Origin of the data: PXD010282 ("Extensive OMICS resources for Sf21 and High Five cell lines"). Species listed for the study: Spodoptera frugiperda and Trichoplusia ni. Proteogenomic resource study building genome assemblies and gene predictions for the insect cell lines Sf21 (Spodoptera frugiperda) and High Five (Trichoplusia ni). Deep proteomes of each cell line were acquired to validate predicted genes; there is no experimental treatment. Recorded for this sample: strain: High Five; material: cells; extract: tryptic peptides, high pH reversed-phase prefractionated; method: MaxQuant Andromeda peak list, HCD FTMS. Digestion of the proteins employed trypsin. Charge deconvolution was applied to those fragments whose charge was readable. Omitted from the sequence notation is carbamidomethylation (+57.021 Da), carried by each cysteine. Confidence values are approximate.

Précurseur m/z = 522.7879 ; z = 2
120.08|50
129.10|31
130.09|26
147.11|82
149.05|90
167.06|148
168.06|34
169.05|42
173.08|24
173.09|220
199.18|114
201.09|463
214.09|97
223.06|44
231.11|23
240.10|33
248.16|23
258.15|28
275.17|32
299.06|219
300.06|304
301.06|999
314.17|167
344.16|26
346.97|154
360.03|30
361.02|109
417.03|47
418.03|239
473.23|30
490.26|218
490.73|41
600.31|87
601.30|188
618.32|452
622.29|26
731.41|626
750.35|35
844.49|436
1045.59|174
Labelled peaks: 147.11 y1 +K, 275.17 y2 +Q, 490.26 y4 +SQ, 618.32 y5 +Q, 731.41 y6 +I, 844.49 y7 +I, 201.09 b2 +AE, 314.17 b3 +I, 129.10 y1-H2O, 130.09 y1-NH3, 258.15 y2-NH3, 473.23 y4-NH3, 600.31 y5-H2O, 601.30 y5-NH3, 173.09 a2, 344.16 internal QSQ
Best match: AEIIQSQQK [very strong, 99%]
Modified residues: none | Calculated monoisotopic mass: 1043.5611 Da | Error: +0.1 ppm | Matched intensity: 50% | Bond coverage: 6 of 8 | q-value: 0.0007 | Observed mass: 1043.561 Da | Order not shown by the fragments: A1-E2, S6-Q7